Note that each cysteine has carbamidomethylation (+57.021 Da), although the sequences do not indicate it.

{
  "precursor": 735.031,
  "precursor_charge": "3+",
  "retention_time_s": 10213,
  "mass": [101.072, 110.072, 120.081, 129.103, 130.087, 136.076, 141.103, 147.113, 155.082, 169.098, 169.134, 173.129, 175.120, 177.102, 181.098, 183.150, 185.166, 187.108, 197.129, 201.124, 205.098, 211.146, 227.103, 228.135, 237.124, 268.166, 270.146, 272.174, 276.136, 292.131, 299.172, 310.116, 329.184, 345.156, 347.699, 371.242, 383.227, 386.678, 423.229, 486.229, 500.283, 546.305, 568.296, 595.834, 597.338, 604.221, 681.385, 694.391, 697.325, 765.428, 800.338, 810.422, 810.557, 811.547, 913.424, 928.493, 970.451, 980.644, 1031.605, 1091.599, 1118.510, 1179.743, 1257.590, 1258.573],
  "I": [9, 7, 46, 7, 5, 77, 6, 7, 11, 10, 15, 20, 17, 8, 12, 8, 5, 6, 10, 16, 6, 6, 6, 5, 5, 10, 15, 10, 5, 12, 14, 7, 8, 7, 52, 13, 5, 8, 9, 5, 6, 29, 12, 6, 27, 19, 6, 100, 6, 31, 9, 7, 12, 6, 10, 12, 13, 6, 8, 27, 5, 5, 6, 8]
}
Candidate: DGHFM[Oxidation]PVLGFGTYAPPEVPR [0.99]
PTMs: oxidation on M5; Elemental formula: C102H147N25O28S; Theoretical neutral mass: 2202.0568 Da
Fragment annotation:
imm H: 110.072
imm F: 120.081
imm Y: 136.076
AP-CO internal: 141.103
AP internal: 169.098
PV-CO internal: 169.134
y(1): 175.120
GF-CO internal: 177.102
PV internal: 197.129
GF internal: 205.098
PE internal: 227.103
y(2): 272.174
y(5)++: 299.172
b(3): 310.116
y(6)++: 347.699
y(3): 371.242
PPEV internal: 423.229
y(4): 500.283
y(5): 597.338
b(5): 604.221
y(6): 694.391
y(7): 765.428
b(7): 800.338
b(8): 913.424
y(8): 928.493
b(9): 970.451

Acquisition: The material is from Homo sapiens. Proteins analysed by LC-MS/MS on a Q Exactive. Peptide fragmentation: HCD.